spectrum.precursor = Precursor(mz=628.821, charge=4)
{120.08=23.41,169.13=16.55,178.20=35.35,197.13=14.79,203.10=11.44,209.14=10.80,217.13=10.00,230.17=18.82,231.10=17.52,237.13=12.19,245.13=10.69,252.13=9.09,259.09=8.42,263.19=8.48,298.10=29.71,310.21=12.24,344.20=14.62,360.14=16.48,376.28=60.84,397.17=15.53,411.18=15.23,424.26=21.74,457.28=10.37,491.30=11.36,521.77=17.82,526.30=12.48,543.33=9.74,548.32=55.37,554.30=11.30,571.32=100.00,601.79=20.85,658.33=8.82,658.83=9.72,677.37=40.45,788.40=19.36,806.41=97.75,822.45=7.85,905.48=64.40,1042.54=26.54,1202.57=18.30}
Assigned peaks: 376.28 = y1 +K[TMT6plex]; 491.30 = y2 +D; 548.32 = y3 +G; 677.37 = y4 +E; 806.41 = y5 +E; 905.48 = y6 +V; 1042.54 = y7 +H; 521.77 = y7++; 1202.57 = y8 +C[Carbamidomethyl]; 601.79 = y8++; 658.33 = y9++ +I; 245.13 = b2 +FP; 344.20 = b3 +V; 457.28 = b4 +L; 571.32 = b5 +N; 788.40 = y5-H2O; 554.30 = b5-NH3; 822.45 = b8-H2O; 217.13 = a2; 543.33 = a5; 169.13 = int PV-CO; 197.13 = int PV; 203.10 = int TE-CO; 209.14 = int HV-CO; 231.10 = int TE; 237.13 = int HV; 259.09 = int EE; 298.10 = int C[Carbamidomethyl]H; 310.21 = int PVL; 360.14 = int TEE; 397.17 = int C[Carbamidomethyl]HV; 411.18 = int IC[Carbamidomethyl]H; 424.26 = int PVLN; 120.08 = F immonium; 230.17 = cleaved tag; 658.83 = y9++ isotope
Possible peptides: {"FPVLNPATEEVIC[Carbamidomethyl]HVEEGDK[TMT6plex]": "99%"}
Modified residues: carbamidomethylation on C13 and a TMT 6/10/11-plex tag on K20
Calculated monoisotopic mass: 2511.2518 Da
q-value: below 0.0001
Precursor neutral mass: 2511.255 Da

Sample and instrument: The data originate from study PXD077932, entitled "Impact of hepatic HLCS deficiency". This sample is of Mus musculus origin. Conditions of this sample: run type: fraction series; material: liver; genotype: Hlcs floxed; time: 24 h fasted; tmt mix: eGFP-injected control and iCre-injected Hlcs liver knockout; fraction: 20. Digestion protease: trypsin. Fragment spectra were generated by HCD and measured on Orbitrap Fusion Lumos.